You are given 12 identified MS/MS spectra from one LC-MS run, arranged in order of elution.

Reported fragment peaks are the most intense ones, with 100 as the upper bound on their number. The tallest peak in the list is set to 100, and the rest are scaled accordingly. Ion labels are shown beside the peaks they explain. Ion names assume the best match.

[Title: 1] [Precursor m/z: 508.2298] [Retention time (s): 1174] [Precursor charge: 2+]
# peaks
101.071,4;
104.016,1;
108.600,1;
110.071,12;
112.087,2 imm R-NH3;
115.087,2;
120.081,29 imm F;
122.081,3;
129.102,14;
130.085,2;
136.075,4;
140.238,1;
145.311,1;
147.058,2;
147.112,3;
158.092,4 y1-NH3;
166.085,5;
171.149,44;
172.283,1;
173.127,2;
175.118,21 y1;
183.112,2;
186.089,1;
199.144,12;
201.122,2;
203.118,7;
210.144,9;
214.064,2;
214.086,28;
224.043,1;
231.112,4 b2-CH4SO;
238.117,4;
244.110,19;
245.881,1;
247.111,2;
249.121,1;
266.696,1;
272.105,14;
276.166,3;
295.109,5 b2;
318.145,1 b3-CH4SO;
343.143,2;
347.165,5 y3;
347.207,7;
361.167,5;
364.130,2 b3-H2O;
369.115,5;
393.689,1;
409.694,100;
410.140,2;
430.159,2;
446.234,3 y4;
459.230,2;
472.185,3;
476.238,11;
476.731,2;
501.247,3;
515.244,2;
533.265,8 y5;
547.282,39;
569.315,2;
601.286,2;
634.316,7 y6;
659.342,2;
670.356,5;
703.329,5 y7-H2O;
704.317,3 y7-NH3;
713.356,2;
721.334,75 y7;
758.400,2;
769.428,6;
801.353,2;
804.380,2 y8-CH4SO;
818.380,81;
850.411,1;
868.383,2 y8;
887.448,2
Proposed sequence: FM(ox)STSVGDR (0.99)
PTMs: oxidation on M2

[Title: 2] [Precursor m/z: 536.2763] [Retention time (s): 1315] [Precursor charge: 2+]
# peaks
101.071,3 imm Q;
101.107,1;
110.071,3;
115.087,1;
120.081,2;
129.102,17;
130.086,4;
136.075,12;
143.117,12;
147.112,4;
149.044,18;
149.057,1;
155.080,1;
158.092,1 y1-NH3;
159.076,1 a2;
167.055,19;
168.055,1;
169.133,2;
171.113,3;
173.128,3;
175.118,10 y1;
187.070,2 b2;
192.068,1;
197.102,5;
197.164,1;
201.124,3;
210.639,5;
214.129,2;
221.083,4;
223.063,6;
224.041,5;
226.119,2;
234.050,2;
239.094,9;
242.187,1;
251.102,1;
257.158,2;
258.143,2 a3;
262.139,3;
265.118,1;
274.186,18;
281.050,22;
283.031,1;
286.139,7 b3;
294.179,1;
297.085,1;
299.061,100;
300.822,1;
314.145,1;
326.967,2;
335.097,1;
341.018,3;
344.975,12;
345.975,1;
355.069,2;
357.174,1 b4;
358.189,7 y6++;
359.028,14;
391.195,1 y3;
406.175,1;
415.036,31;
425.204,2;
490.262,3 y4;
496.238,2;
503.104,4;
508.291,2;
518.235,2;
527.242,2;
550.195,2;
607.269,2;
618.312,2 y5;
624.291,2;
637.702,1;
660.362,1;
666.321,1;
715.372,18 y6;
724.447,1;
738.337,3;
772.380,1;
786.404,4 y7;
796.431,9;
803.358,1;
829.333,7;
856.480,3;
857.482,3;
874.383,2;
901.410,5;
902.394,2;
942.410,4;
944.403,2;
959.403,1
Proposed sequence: ADVAPQVTDR (0.90)
PTMs: none

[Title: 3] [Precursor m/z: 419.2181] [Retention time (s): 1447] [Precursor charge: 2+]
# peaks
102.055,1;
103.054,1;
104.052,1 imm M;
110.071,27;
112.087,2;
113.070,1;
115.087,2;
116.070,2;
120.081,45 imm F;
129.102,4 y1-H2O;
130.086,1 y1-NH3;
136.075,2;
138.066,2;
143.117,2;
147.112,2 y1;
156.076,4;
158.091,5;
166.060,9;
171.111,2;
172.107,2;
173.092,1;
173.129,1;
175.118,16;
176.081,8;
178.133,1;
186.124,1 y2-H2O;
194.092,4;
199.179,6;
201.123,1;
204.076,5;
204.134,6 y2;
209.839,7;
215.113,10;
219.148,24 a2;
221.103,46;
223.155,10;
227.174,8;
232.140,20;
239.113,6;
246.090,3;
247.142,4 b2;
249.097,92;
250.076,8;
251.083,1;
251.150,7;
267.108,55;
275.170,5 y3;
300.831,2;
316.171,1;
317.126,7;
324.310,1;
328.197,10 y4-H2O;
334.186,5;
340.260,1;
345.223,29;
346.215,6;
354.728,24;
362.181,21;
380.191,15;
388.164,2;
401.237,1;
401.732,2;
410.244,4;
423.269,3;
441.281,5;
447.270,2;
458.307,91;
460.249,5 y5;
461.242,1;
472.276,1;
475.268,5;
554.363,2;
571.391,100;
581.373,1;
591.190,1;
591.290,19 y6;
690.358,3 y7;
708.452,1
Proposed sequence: FVMNAAGK (0.90)
PTMs: none
Looks chimeric with: EHILLGR (2+, m/z 419.25): y1 175.12, y2 232.14, b2 267.11, y3 345.22, b3 380.19, y4 458.31, y5 571.39, y6 708.45

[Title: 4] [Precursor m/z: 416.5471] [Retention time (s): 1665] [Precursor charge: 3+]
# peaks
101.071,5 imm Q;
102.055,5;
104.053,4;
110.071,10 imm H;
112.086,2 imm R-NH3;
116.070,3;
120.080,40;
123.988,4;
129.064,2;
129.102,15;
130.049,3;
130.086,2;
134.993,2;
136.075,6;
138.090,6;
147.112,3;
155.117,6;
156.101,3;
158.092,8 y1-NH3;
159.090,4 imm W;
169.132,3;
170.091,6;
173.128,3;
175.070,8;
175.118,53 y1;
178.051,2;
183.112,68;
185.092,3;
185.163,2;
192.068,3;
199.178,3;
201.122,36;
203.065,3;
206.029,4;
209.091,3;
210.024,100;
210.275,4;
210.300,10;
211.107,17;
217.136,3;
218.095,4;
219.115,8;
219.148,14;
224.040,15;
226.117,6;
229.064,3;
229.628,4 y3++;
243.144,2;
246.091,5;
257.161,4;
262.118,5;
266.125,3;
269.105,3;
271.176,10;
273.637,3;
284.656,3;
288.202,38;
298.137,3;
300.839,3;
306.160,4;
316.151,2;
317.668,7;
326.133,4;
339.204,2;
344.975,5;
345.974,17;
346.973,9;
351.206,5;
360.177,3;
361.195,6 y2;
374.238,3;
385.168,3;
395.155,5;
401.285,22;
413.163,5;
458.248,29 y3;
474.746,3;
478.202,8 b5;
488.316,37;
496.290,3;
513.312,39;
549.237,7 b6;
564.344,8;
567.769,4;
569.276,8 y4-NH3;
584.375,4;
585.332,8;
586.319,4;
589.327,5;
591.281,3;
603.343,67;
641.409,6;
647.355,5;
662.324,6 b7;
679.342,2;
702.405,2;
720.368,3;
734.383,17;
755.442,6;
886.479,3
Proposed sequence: APDHGALQPWR (0.90)
PTMs: none

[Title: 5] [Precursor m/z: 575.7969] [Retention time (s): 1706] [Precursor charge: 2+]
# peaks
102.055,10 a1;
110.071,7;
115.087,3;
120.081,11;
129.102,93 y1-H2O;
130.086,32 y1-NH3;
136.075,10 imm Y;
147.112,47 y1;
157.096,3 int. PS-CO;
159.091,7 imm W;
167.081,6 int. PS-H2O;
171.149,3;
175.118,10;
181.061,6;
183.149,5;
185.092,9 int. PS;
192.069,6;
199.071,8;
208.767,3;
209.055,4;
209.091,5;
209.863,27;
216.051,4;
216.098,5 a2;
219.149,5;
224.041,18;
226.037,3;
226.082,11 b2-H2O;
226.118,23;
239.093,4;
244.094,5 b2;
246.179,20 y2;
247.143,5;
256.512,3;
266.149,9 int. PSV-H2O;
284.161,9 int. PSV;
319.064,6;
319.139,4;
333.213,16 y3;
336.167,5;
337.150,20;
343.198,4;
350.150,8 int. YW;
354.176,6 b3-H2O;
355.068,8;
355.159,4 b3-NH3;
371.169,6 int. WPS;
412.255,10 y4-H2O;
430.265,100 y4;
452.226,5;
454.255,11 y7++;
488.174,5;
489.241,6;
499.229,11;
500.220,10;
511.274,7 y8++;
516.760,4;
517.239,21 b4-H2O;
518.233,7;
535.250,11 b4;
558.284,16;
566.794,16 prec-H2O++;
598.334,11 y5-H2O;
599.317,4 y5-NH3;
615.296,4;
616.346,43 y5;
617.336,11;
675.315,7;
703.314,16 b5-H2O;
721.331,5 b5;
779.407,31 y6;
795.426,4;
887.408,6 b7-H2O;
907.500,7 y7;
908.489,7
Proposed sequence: ENKYWPSVK (0.99)
PTMs: none

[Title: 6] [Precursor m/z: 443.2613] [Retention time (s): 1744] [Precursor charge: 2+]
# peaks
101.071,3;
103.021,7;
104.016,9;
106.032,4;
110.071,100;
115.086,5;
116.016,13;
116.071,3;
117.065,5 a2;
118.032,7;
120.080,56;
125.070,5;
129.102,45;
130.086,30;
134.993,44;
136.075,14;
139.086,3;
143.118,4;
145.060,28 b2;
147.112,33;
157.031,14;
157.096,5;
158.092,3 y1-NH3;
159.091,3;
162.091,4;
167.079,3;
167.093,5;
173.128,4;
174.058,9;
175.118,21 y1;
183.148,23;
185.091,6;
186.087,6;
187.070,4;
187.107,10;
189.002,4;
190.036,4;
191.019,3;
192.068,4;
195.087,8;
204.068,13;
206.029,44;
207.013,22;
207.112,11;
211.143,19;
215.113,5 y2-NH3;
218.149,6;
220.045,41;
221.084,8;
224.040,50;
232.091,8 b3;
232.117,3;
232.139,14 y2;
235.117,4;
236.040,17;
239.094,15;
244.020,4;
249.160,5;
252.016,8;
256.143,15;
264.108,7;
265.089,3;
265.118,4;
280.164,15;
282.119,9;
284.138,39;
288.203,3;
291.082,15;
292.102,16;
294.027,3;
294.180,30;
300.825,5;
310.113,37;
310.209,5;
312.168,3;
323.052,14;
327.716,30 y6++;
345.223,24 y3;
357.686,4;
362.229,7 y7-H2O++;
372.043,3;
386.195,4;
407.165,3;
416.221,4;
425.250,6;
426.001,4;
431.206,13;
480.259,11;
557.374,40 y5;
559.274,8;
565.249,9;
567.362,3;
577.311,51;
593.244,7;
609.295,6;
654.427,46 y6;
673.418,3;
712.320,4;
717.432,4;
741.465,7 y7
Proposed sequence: SGSPLVIGR (0.99)
PTMs: none
Looks chimeric with: DGHPWFK (2+, m/z 443.71): y1 147.11, y2 294.18, b3 310.11, b4 407.17, y3 480.26, y4 577.31, b5 593.24

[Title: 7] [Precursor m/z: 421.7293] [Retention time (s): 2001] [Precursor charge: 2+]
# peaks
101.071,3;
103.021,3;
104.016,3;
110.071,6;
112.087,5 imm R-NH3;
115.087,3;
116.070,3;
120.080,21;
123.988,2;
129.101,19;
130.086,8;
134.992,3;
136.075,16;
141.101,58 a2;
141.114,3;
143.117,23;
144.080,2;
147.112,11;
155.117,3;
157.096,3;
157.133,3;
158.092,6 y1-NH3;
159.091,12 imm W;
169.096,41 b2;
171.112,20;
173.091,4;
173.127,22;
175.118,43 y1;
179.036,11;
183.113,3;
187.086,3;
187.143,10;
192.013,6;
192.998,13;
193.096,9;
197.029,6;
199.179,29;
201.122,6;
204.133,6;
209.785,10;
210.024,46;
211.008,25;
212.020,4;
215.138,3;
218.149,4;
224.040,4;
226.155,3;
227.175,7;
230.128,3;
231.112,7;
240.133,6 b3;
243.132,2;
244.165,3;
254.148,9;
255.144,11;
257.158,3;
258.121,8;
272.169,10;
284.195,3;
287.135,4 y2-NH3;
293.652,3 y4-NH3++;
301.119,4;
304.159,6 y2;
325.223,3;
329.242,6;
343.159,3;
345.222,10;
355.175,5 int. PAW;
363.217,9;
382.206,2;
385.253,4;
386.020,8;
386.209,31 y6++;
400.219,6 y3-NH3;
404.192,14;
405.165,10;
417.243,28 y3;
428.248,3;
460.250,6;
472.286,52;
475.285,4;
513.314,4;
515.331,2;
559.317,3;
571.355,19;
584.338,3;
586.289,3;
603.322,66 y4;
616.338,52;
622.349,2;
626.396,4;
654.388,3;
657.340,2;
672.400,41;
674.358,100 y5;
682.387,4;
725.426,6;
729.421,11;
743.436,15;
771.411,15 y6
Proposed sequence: APAWLER (0.99)
PTMs: none

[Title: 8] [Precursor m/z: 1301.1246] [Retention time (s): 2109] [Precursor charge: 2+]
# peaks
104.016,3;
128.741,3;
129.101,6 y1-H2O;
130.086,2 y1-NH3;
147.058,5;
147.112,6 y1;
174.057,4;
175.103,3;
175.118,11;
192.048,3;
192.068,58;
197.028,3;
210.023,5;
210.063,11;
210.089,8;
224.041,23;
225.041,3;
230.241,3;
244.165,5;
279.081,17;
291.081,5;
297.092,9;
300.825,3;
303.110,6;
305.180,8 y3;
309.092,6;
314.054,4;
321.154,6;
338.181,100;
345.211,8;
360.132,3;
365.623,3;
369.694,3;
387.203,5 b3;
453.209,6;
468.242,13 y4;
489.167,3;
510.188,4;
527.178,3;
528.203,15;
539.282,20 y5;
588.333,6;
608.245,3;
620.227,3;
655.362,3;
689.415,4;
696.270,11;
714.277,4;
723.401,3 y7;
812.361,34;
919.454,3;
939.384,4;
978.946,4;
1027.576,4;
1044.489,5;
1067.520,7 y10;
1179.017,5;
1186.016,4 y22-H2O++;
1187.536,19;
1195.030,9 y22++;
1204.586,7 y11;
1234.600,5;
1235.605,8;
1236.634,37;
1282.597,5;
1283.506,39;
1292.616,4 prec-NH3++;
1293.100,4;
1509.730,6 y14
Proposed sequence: VIC[+71.0371]QGFTGSQGTFHSEQAIAYGTK (0.90)

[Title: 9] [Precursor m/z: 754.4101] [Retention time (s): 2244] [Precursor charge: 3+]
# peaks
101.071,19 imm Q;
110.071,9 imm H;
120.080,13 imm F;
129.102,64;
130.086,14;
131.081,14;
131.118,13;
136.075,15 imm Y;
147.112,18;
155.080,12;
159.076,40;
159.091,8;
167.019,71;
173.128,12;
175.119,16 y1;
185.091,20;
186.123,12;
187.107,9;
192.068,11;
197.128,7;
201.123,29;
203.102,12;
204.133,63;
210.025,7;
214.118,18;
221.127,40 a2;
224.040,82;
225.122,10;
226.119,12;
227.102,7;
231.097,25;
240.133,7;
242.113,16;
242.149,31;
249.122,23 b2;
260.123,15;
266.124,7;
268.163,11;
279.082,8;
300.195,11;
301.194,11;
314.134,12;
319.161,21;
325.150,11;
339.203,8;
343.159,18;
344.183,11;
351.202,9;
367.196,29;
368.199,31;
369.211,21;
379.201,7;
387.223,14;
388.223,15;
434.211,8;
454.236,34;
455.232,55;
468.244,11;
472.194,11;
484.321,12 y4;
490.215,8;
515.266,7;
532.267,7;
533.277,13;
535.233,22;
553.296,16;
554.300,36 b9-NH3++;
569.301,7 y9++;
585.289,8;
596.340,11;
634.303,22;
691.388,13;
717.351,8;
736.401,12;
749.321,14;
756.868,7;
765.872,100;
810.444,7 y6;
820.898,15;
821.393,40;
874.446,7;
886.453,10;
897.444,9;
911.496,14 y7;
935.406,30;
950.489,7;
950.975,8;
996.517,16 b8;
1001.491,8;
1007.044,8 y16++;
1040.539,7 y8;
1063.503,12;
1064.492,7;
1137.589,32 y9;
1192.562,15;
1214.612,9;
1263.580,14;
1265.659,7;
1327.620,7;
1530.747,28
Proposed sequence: TFLQQHQIKPETYYPIVR (0.90)
PTMs: none
Looks chimeric with: TGTTELQPGLAEKWDVSEDGK (3+, m/z 754.37): y1 147.11, b2 159.08, y2 204.13, b3 260.12, y3 319.16, b5 490.22, y5 535.23, y6 634.30, y8 935.41, y9 1063.50, y11 1263.58, y14 1530.75

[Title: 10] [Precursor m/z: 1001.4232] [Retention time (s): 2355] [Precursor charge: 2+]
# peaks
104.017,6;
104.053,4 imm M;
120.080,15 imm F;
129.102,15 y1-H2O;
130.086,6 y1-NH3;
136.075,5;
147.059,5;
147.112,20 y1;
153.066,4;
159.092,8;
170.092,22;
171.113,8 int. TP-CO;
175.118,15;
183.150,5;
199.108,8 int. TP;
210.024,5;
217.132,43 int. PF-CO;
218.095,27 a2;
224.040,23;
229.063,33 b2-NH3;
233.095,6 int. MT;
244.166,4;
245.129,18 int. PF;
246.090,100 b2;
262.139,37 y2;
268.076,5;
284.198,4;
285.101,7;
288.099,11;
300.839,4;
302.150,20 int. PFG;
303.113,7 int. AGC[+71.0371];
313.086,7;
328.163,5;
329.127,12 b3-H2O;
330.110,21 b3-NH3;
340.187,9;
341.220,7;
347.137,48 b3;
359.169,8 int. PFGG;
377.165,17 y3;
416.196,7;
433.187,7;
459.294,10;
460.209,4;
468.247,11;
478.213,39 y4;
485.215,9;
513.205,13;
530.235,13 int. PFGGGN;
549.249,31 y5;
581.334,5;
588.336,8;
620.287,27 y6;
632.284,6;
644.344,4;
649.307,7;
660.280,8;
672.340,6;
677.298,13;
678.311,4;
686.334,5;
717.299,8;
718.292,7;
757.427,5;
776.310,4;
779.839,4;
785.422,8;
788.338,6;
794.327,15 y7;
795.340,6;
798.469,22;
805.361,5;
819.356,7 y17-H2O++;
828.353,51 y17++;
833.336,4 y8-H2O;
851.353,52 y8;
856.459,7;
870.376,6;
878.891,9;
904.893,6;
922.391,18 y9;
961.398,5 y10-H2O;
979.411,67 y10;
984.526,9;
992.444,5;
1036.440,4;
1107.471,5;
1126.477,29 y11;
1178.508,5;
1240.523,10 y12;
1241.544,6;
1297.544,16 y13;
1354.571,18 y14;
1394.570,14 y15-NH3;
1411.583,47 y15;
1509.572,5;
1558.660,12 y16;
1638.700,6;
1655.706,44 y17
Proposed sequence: NMTPFGGGNFGAGC[+71.0371]AATDDK (0.90)

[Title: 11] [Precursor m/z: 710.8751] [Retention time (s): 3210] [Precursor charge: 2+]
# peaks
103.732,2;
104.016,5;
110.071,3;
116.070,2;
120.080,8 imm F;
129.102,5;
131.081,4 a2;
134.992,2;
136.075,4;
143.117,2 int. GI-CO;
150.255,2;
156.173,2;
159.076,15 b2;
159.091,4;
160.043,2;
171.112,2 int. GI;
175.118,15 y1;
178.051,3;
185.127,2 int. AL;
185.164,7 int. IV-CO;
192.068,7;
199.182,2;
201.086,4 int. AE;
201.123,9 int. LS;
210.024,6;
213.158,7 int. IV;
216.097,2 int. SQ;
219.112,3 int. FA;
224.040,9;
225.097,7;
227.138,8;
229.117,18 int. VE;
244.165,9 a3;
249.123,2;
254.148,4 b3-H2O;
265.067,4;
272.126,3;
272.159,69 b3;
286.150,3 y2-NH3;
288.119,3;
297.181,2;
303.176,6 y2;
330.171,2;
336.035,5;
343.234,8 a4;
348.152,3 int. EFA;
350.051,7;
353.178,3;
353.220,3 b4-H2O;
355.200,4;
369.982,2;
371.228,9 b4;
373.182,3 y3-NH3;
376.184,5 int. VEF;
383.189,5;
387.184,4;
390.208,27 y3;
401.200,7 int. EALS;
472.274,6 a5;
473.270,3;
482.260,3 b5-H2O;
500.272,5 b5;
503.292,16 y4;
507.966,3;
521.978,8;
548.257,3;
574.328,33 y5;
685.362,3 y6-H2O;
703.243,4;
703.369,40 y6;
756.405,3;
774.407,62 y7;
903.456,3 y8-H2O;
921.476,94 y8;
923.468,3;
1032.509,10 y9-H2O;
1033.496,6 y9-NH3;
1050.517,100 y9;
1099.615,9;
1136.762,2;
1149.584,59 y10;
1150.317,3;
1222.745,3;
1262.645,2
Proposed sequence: TGIVEFAEALSQR (0.99)
PTMs: none

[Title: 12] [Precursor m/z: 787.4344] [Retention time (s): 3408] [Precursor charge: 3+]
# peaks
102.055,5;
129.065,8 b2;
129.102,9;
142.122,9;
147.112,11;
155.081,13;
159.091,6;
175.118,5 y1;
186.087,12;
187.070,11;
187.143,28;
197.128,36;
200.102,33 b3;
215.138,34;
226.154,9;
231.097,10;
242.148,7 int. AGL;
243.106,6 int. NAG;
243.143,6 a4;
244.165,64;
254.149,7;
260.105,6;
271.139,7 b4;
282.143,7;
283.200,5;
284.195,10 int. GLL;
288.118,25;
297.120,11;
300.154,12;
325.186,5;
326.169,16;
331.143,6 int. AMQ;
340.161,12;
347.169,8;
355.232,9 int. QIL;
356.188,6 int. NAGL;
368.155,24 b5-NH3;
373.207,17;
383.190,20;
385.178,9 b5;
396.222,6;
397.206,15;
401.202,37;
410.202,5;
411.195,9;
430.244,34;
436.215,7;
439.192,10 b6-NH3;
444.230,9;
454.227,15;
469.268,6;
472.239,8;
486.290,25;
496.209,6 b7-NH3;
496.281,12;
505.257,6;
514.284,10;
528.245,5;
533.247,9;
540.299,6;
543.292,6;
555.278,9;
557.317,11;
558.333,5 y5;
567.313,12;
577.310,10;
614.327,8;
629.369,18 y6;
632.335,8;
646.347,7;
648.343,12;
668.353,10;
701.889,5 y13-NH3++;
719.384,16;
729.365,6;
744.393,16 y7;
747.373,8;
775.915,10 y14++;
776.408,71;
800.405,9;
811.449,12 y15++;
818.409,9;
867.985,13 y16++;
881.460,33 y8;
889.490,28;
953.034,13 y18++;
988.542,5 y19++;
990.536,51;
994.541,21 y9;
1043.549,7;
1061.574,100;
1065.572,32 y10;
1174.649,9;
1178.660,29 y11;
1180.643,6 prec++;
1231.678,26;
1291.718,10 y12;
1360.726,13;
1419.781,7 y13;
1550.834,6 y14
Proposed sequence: AGAANAGLLAMQILALHDAALAQR (0.99)
PTMs: none
Looks chimeric with: LTEGIATLGAAFWPK (2+, m/z 787.93): y1 147.11, b2 215.14, y2 244.17, b4 401.20, y3 430.24, b5 514.28, y4 577.31, y5 648.34, y6 719.38, y7 776.41, y8 889.49, y9 990.54, y10 1061.57, y11 1174.65, y12 1231.68, y13 1360.73

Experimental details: Protease: trypsin. The mass spectrometer used for acquisition was Q Exactive HF.